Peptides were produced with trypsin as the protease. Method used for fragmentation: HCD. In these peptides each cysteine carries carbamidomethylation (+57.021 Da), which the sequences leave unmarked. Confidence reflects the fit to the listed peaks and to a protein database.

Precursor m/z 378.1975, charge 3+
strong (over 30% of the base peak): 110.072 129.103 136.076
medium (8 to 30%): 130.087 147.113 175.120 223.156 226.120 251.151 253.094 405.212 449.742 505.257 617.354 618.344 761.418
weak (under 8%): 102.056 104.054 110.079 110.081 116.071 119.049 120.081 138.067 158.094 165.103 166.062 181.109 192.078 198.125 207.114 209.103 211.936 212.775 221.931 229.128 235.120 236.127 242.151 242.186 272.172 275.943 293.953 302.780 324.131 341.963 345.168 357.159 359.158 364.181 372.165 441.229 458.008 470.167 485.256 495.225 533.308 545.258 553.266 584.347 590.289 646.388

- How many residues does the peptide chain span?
  It has 9 residues.

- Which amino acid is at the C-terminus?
  Residue: arginine (R).

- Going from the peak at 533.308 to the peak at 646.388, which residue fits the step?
  Taking the difference yields 113.080, in agreement with leucine or isoleucine (L/I), residue mass 113.084.

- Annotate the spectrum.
  - y1 +R, 175.120
- y3 +TE, 405.212
- y4 +K, 533.308
- y5 +L, 646.388
- y6 +D, 761.418
- y7^2 +H, 449.742
- y8^2 +A, 485.256
- b3 +YAH, 372.165
- y1-NH3, 158.094
- y7-NH3^2, 441.229
- a2, 207.114
- internal AH-CO, 181.109
- internal AH, 209.103
- internal LK, 242.186
- internal HD, 253.094
- internal AHD, 324.131
- imm(E), 102.056
- imm(H), 110.072
- imm(Y), 136.076

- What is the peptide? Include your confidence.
  YAHDLKTER
Posterior probability: 0.99

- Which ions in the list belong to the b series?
  b3.

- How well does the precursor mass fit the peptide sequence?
  Taking 378.1964 as the calculated m/z, the error equals +3.0 ppm.